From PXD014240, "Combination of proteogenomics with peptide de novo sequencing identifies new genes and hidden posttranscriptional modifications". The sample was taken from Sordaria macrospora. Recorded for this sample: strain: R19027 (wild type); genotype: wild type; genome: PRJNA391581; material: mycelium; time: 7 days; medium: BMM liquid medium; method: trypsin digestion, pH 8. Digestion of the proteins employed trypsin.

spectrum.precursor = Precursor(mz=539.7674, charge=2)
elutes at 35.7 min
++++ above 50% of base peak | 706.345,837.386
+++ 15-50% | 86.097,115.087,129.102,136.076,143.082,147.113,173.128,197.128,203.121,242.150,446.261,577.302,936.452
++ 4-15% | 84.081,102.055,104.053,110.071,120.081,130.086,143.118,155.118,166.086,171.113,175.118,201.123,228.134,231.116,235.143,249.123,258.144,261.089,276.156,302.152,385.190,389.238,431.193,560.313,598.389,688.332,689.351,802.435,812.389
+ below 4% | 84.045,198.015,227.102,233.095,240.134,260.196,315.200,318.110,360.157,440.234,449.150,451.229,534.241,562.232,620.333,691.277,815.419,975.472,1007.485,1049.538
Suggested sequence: AAVMEMGLEK
Estimated confidence: confident
Modified residues: none | Calculated monoisotopic mass: 1077.5199 Da | Mass error: +0.4 ppm | Bond coverage: 9 of 9 | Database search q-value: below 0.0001 | From protein: Isoleucine--tRNA ligase, cytoplasmic (SMACR_07812, A0A8S8ZH26) | Location: 100-109 | Precursor neutral mass: 1077.520 Da | Stretches of unproven order: none
Annotated peaks: [(837.386, "y7"), (706.345, "y6"), (143.082, "b2"), (86.097, "L/I immonium"), (577.302, "y5"), (115.087, "a2"), (242.150, "b3"), (936.452, "y8"), (203.121, "internal-VM-CO"), (446.261, "y4"), (129.102, "y1-H2O"), (147.113, "y1"), (276.156, "y2"), (231.116, "internal-VM"), (688.332, "y6-H2O"), (143.118, "internal-AV-CO"), (258.144, "y2-H2O"), (261.089, "internal-ME"), (104.053, "M immonium"), (171.113, "internal-AV"), (84.081, "K-NH3 immonium"), (431.193, "internal-AVME"), (130.086, "y1-NH3"), (102.055, "E immonium"), (389.238, "y3"), (302.152, "internal-AVM"), (84.045, "E-H2O immonium"), (1007.485, "y9"), (360.157, "internal-VME"), (318.110, "internal-EMG"), (449.150, "internal-MEMG"), (233.095, "internal-ME-CO")]